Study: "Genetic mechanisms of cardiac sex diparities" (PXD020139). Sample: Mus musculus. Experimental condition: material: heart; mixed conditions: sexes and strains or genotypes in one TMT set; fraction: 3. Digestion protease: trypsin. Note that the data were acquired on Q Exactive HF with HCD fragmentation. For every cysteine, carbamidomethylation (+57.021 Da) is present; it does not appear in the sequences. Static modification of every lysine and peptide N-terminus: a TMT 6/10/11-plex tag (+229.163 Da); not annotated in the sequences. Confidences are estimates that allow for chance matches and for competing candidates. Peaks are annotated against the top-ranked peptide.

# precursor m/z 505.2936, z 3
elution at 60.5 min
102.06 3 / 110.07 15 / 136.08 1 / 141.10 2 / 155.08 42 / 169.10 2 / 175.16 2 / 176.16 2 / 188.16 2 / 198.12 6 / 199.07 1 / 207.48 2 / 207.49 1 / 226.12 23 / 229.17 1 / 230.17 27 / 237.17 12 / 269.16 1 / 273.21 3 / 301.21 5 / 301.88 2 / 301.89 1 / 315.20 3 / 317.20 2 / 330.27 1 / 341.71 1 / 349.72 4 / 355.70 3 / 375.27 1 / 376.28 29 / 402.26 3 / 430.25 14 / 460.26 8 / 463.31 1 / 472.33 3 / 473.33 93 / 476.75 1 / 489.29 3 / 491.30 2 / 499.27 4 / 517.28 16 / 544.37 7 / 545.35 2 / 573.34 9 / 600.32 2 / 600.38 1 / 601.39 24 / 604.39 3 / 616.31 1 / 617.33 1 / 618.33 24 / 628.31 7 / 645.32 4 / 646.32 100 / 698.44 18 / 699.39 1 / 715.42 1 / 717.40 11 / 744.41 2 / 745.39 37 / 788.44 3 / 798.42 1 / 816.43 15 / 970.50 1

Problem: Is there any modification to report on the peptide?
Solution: No, nothing to report.

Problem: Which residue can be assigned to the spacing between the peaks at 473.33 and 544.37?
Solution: The residue matching the gap of 71.04 is alanine (A), residue mass 71.04.

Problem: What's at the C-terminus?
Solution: K, lysine.

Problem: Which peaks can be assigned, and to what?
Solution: 376.28 is y1 +K, 473.33 is y2 +P, 237.17 is y2++, 544.37 is y3 +A, 601.39 is y4 +G, 698.44 is y5 +P, 349.72 is y5++, 301.21 is b1 +A, 430.25 is b2 +E, 517.28 is b3 +S, 646.32 is b4 +E, 745.39 is b5 +V, 816.43 is b6 +A, 970.50 is b8 +PG, 499.27 is b3-H2O, 628.31 is b4-H2O, 798.42 is b6-H2O, 273.21 is a1, 402.26 is a2, 489.29 is a3, 618.33 is a4, 717.40 is a5, 788.44 is a6, 141.10 is int. AP-CO, 155.08 is int. PG, 169.10 is int. AP, 226.12 is int. APG, 102.06 is imm(E), 230.17 is tag ion

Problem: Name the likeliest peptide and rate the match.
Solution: AESEVAPGAPK [firm]

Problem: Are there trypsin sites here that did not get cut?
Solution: Missed sites: 0.